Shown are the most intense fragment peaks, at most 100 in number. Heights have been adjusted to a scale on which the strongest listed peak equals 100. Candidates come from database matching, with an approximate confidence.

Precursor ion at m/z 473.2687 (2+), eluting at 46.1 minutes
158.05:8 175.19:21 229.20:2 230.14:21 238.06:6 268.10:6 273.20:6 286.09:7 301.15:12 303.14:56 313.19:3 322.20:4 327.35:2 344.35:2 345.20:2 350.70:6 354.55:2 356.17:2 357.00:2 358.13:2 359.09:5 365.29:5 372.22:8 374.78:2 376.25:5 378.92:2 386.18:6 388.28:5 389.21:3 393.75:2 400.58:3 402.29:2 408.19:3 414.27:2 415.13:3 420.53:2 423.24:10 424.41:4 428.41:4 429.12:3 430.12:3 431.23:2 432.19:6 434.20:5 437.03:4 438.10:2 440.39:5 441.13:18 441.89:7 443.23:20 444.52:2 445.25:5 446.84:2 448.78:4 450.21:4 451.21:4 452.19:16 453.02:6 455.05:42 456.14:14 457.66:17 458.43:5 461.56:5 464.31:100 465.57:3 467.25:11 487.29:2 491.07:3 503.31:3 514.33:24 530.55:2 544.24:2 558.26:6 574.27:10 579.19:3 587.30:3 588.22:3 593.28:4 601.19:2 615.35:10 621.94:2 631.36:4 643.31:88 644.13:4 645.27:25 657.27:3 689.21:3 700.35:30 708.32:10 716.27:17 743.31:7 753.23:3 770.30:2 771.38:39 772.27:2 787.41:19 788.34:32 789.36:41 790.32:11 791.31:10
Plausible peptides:
- (+229.16)-AAAAEGAR: almost certain, 99%
PTMs: a TMT 6/10/11-plex tag on the N-terminus | Molecular formula: C36[13C]4H69N12[15N]O13 | Precursor error: -1.5 ppm | Bonds covered: 7 of 7 | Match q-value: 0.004 | From protein: Mannosyl-oligosaccharide glucosidase (Mogs, O88941) | Taxon: Rattus norvegicus | Neutral mass: 944.523 Da | Residues the ladder does not order: none
Ion assignments: y1 175.19; y3 303.14; y4 432.19; y5 503.31; y6 574.27; y7 645.27; b1 301.15; b2 372.22; b3 443.23; b4 514.33; b5 643.31; b6 700.35; b7 771.38; y1-NH3 158.05; y3-NH3 286.09; a1 273.20; a5 615.35; p-H2O++ 464.31; b5 isotope 644.13; b7 isotope 772.27

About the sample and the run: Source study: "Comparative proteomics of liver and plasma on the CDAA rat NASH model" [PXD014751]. Sample species: Rattus norvegicus. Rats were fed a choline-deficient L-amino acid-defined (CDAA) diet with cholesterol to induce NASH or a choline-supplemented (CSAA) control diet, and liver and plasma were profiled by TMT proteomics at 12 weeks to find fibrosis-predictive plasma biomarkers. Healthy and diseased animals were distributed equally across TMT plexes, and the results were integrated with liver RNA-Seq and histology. Liver homogenised, or plasma depleted of six abundant proteins; SDS denaturation, TCEP/iodoacetamide, acetone precipitation, trypsin/LysC digest, TMT labelling, high-pH reversed-phase fractionation into 8 fractions; nanoLC C18 75 cm, Orbitrap Fusion Lumos SPS-MS3. Experimental condition: strain: Han Wistar (RjHan:WI); time: 12 weeks on diet; diet: CDAA and CSAA animals mixed in one TMT plex. Enzyme: trypsin. Mass spectrometer: Orbitrap Fusion Lumos. Fragmentation method: CID. MS2 resolution: low (0.5 m/z tolerance).